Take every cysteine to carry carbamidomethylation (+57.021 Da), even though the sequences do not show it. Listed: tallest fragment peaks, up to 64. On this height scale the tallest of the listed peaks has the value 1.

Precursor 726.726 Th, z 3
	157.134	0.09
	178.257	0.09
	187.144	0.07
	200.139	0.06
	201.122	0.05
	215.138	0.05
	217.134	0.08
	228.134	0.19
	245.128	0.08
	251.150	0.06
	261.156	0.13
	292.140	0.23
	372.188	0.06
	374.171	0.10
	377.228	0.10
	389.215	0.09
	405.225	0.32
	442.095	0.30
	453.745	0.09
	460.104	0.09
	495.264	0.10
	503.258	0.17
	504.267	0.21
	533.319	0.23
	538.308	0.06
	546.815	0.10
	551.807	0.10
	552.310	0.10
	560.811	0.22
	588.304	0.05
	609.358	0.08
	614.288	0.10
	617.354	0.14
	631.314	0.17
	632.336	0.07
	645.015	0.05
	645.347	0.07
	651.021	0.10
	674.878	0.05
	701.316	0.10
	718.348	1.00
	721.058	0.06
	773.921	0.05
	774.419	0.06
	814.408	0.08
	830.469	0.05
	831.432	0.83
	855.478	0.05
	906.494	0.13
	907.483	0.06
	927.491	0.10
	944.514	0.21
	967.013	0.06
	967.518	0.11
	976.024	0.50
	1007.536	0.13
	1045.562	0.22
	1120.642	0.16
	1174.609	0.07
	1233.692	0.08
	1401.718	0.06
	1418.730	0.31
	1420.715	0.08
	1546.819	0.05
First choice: (carb)-ALPGHLKPFETLLSQNQGGK
Estimated confidence: moderate, 80%
Matched peaks: y3 261.16, y4 389.22, y5 503.26, y6 631.31, y7 718.35, y8 831.43, y9 944.51, y10 1045.56, y11 1174.61, y13 1418.73, y14 1546.82, y14 2+ 773.92, y17 2+ 927.49, y18 2+ 976.02, y18 3+ 651.02, b2 228.13, y4-NH3 372.19, y6-NH3 614.29, y7-NH3 701.32, y8-NH3 814.41, y18-H2O 2+ 967.01, y18-NH3 2+ 967.52, b19-H2O 2+ 1007.54, a2 200.14, precursor-NH3 3+ 721.06, int TL-CO 187.14, int LS 201.12, int TL 215.14, int PF-CO 217.13, int PF 245.13, int HL 251.15, int PGH 292.14, int PFE 374.17, int LPGH 405.23, int PGHLK 533.32, int PFETL 588.30, y14 2+ isotope 774.42

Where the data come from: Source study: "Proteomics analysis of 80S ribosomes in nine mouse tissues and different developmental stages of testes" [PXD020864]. The sample comes from Mus musculus. Recorded for this sample: material: liver; time: adult; extract: 80S ribosome (monosome) proteins. Cleaved with trypsin. Precursors were fragmented using HCD; instrument: Orbitrap Fusion Lumos.